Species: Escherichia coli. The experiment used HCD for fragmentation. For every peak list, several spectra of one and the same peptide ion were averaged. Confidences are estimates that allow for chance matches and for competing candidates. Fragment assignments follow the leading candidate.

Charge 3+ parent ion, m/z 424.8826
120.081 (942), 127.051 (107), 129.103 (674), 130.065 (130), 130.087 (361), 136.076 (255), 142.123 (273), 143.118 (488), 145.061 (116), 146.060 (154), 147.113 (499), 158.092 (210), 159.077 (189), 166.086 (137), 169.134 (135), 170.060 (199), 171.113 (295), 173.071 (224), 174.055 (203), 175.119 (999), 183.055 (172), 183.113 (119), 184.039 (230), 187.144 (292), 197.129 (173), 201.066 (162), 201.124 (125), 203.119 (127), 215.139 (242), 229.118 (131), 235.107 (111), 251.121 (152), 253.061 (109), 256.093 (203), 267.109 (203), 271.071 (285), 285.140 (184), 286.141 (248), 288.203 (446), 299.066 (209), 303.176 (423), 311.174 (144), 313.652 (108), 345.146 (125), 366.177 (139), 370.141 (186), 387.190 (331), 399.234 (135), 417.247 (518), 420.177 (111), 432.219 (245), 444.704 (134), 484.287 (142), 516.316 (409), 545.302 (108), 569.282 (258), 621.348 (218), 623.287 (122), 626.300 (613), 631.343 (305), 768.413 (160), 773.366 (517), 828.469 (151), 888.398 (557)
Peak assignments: 120.081 -> immonium F, 158.092 -> y1-NH3, 175.119 -> y1, 187.144 -> a2, 197.129 -> b2-H2O, 215.139 -> b2, 285.140 -> y4 2+, 286.141 -> int. GLD, 303.176 -> y2, 313.652 -> y5 2+, 387.190 -> y6 2+, 432.219 -> y3, 444.704 -> y7 2+, 569.282 -> y4, 626.300 -> y5, 773.366 -> y6, 888.398 -> y7
Sequence: ITGLDFGHEQR
Posterior probability: 0.99
Modified residues: none | Explained intensity: 39% | Bonds covered: 8 of 10 | Organism: Escherichia coli | Order taken from the database: I1-T2, G3-L4